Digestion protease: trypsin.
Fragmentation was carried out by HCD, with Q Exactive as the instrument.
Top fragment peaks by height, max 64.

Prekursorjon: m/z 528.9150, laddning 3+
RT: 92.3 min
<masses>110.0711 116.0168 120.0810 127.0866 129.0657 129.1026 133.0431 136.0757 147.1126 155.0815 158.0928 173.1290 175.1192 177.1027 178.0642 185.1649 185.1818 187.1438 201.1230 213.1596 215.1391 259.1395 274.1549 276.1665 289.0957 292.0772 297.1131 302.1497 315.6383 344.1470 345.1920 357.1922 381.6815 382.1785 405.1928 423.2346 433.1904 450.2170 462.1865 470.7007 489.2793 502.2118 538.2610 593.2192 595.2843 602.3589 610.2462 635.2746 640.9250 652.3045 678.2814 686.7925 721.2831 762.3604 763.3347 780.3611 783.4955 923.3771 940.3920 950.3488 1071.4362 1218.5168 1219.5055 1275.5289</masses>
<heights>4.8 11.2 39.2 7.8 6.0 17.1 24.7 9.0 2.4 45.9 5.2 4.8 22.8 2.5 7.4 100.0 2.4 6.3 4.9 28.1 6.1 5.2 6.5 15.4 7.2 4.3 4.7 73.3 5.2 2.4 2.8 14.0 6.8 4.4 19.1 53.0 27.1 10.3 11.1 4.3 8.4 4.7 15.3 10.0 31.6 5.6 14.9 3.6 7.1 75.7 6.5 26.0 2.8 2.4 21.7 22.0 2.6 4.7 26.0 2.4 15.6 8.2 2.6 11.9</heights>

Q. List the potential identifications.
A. VIPGFMC[Carbamidomethyl]QGGDFTR
Reliability: confident, 99%

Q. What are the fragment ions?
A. 185.16 = a2; 652.30 = y6; 302.15 = PGF internal; 423.23 = y3; 155.08 = PG internal; 120.08 = immonium F; 595.28 = y5; 213.16 = b2; 433.19 = PGFM internal; 940.39 = y8; 686.79 = y12(2+); 133.04 = immonium C(cam); 175.12 = y1; 780.36 = y7; 763.33 = y7-NH3; 1071.44 = y9; 276.17 = y2; 538.26 = y4; 1275.53 = y11; 462.19 = y8-NH3(2+); 593.22 = PGFMC[Carbamidomethyl] internal; 127.09 = PG-CO internal; 289.10 = C[Carbamidomethyl]Q internal; 381.68 = y7-H2O(2+); 678.28 = y12-NH3(2+); 259.14 = y2-NH3; 158.09 = y1-NH3; 923.38 = y8-NH3; 470.70 = y8(2+); 292.08 = MC[Carbamidomethyl] internal; 635.27 = y6-NH3; 721.28 = PGFMC[Carbamidomethyl]Q internal; 762.36 = y7-H2O

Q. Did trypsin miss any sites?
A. Missed cleavages: none.

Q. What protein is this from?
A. Peptidyl-prolyl cis-trans isomerase (NEMVEDRAFT_v1g237586, A7SXN2), residues 55 to 68.

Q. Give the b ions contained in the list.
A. b2.